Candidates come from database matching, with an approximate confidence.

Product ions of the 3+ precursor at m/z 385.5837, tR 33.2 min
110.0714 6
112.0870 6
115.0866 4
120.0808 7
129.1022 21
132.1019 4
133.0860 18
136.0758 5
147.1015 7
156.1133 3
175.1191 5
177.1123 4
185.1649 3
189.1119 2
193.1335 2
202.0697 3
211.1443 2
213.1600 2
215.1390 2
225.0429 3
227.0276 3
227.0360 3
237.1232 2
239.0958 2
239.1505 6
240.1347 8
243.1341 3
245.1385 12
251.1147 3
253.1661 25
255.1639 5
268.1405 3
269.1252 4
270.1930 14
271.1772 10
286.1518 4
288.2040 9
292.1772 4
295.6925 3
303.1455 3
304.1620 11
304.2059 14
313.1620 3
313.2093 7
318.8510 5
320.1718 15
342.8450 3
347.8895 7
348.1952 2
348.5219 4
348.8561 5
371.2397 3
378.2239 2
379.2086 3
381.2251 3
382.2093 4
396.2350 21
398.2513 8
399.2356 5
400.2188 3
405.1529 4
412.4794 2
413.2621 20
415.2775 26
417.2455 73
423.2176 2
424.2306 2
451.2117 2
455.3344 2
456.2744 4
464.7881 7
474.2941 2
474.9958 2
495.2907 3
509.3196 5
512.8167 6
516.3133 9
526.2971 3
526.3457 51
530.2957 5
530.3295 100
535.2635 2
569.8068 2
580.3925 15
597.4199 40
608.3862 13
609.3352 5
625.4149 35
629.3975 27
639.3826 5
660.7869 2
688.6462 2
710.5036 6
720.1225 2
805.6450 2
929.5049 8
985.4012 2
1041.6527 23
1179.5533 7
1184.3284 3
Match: IRQKVLERL
Chance of being right: 99%
Modifications: none
Elemental formula: C51H95N17O13
Calculated monoisotopic mass: 1153.7295 Da
Precursor mass error: -0.2 ppm
Matched intensity: 59%
Bonds covered: 8 of 8
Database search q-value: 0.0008
Organism: Homo sapiens
Order taken from the database: none
Ions assigned: 530.3295: y4 | 417.2455: y3 | 526.3457: b4 | 597.4199: a5 | 625.4149: b5 | 629.3975: y5 | 253.1661: b2-NH3 | 1041.6527: y8 | 413.2621: internal-RQK | 304.2059: b5-H2O 2+ | 270.1930: b2 | 608.3862: b5-NH3 | 271.1772: y2-NH3 | 288.2040: y2 | 398.2513: b3 | 313.2093: b5 2+ | 347.8895: y8 3+ | 112.0870: immonium R-NH3 | 512.8167: y8-NH3 2+ | 509.3196: b4-NH3 | 399.2356: y3-H2O | 255.1639: b4-NH3 2+ | 286.1518: internal-ER | 132.1019: y1 | 381.2251: b3-NH3 | 243.1341: internal-LE | 268.1405: internal-ER-H2O | 400.2188: y3-NH3 | 185.1649: internal-VL-CO | 213.1600: internal-VL | 215.1390: internal-LE-CO

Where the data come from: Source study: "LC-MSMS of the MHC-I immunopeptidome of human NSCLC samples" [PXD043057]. Species: Homo sapiens. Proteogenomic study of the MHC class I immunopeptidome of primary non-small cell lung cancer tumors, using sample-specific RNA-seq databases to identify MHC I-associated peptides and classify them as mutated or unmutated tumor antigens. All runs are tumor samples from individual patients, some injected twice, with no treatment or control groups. Conditions of this sample: material: lung tumor tissue; clinical group: non-small cell lung carcinoma; extract: MHC class I immunoprecipitation (W6/32), eluted peptides. Keep in mind that nobody digested this sample with a protease before measuring it. The instrument was orbitrap.